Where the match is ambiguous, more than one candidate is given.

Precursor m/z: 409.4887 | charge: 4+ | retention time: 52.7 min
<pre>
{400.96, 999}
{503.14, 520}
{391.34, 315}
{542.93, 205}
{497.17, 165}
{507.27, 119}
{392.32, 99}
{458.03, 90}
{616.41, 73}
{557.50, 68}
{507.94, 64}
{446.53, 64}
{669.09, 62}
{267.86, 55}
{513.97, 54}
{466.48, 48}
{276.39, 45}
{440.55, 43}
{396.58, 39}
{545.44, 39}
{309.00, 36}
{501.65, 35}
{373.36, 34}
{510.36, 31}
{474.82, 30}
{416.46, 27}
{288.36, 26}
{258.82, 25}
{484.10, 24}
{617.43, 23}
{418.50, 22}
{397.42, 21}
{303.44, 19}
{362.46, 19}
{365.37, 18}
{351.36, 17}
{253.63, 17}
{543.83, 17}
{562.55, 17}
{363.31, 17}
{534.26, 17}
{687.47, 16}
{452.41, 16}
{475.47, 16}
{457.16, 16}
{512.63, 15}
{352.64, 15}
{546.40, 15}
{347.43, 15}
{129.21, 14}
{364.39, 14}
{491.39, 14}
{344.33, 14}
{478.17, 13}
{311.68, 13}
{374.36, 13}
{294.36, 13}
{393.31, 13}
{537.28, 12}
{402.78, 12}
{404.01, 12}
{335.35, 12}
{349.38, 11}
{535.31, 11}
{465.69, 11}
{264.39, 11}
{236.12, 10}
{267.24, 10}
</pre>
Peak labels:
y2 +IR 288.36
y3 +K 416.46
y4 +E 545.44
y5 +A 616.41
y7^2+ +LA 400.96
y8^2+ +N 458.03
y9^2+ +V 507.27
y10^2+ +A 542.93
y12^2+ +DH 669.09
y14^3+ +GI 503.14
b8^2+ 418.50
b9^2+ +L 474.82
b10^2+ +A 510.36
y14-H2O^3+ 497.17
y4 isotope 546.40
y5 isotope 617.43
Assignment: KGIDHAVNLAAEKIR, 99%
Chemical formula: C71H123N23O21 | Cleavages seen: 11 of 14 | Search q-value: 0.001 | Protein: Chaperonin GroEL (groEL, P0C923) | Observed mass: 1633.926 Da

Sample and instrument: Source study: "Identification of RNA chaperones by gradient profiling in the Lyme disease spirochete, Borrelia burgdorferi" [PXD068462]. The sample material stems from Borreliella burgdorferi. Experimental condition: run type: fraction series; strain: B31-5A4; material: cell lysate; medium: BSK-II medium; extract: glycerol gradient 10-40% fraction; fraction: fraction 7. The proteins were cleaved with trypsin. Which instrument and fragmentation? LTQ Orbitrap Velos and CID. Fragment masses are of low resolution, good to about 0.5 m/z.